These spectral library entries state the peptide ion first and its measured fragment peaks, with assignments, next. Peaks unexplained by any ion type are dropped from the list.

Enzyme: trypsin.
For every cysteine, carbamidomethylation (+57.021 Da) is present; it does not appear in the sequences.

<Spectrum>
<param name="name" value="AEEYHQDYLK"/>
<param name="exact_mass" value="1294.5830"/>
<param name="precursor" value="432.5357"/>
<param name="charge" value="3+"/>
<mz_values>102.055 110.072 129.103 130.086 136.076 147.113 173.092 201.087 259.092 260.197 301.130 381.153 402.206 412.162 423.261 430.172 483.737 538.288 539.251 544.212 548.265 603.774 612.783 648.335 649.321 666.345 966.461</mz_values>
<intensity_values>3826 4678 4402 5986 5713 5728 10000 2837 429 1840 472 1023 3071 2051 2112 487 996 1605 2888 1224 496 2306 606 989 1193 2761 475</intensity_values>
<ann>"immonium E" "immonium H" "y(1)-H2O" "y(1)-NH3" "immonium Y" "y(1)" "a(2)" "b(2)" "int EE" "y(2)" "int YH" "int HQD" "y(6)++" "int EYH-H2O" "y(3)" "int EYH" "y(7)++" "y(4)" "y(8)-H2O++" "int YHQD" "y(8)++" "y(9)-H2O++" "y(9)++" "y(5)-H2O" "y(5)-NH3" "y(5)" "y(7)"</ann>
</Spectrum>
Reliability: 99%

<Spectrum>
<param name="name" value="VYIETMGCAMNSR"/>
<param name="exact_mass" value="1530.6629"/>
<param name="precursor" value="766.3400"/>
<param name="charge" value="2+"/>
<mz_values>136.076 175.119 235.144 249.161 263.139 277.154 578.262 795.331 926.361 1027.403 1156.440 1269.541 1270.524</mz_values>
<intensity_values>10000 4817 7769 1501 8384 2030 1427 6724 4993 7095 4719 1648 1744</intensity_values>
<ann>"immonium Y" "y(1)" "a(2)" "int YI-CO" "b(2)" "int YI" "y(5)" "y(7)" "y(8)" "y(9)" "y(10)" "y(11)" "b(11)"</ann>
</Spectrum>
Reliability: 99%

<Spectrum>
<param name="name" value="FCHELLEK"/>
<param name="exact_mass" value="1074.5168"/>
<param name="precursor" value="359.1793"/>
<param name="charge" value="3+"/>
<mz_values>84.045 84.081 86.097 102.056 110.072 120.081 129.102 130.086 133.043 147.113 215.139 243.134 258.145 267.110 270.102 276.156 298.097 384.715 389.239 427.139 445.166 455.725 456.220 464.730 502.321 540.225 574.211 631.366 687.290</mz_values>
<intensity_values>978 2373 2036 908 897 10000 1656 1792 234 1631 271 322 1198 324 136 912 1163 484 806 654 399 404 493 968 136 607 471 442 244</intensity_values>
<ann>"immonium E-H2O" "immonium K-NH3" "immonium L/I" "immonium E" "immonium H" "immonium F" "y(1)-H2O" "y(1)-NH3" "immonium C(cam)" "y(1)" "int EL-CO" "int EL" "y(2)-H2O" "int HE" "int CH-CO" "y(2)" "int CH" "y(6)++" "y(3)" "int CHE" "b(3)" "y(7)-H2O++" "y(7)-NH3++" "y(7)++" "y(4)" "int CHEL" "b(4)" "y(5)" "b(5)"</ann>
</Spectrum>
Reliability: 99%

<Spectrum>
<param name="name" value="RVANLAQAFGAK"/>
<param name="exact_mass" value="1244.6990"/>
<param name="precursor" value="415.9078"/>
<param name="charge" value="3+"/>
<mz_values>101.072 120.081 129.103 130.087 143.118 147.113 171.113 200.103 218.150 256.178 275.172 276.135 327.214 413.263 422.239 441.257 493.277 526.347 537.317 554.342 597.382 604.308 621.336 625.378 692.379</mz_values>
<intensity_values>942 1642 1121 966 1979 1360 926 600 544 547 2515 601 615 781 2284 10000 2664 3516 239 7632 512 3440 3457 1711 1129</intensity_values>
<ann>"immonium Q" "b(2)-NH3++" "y(1)-H2O" "y(1)-NH3" "int VA-CO" "y(1)" "int VA" "int AQ" "y(2)" "b(2)" "y(3)" "int AFG" "b(3)" "a(4)" "y(4)" "b(4)" "y(5)" "a(5)" "b(5)-NH3" "b(5)" "a(6)" "y(6)-NH3" "y(6)" "b(6)" "y(7)"</ann>
</Spectrum>
Reliability: 99%

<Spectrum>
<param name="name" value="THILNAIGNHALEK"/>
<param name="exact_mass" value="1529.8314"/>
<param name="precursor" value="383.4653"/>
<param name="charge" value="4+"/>
<mz_values>110.072 129.103 130.086 147.113 209.104 221.104 223.155 239.114 251.152 258.146 276.155 299.171 309.131 352.199 376.189 380.168 389.242 460.278 465.280 579.326 597.325 650.359 768.398</mz_values>
<intensity_values>5435 10000 6816 5312 900 758 790 7588 818 1802 1763 1549 1624 7222 1707 2372 1688 2373 2466 2756 1169 3657 1881</intensity_values>
<ann>"immonium H" "y(1)-H2O" "y(1)-NH3" "y(1)" "int HA" "b(2)-H2O" "int HI-CO" "b(2)" "int HI" "y(2)-H2O" "y(2)" "y(5)++" "int GNH" "b(3)" "y(7)-NH3++" "int GNHA" "y(3)" "y(4)" "b(4)" "b(5)" "y(5)" "b(6)" "y(7)"</ann>
</Spectrum>
Reliability: 99%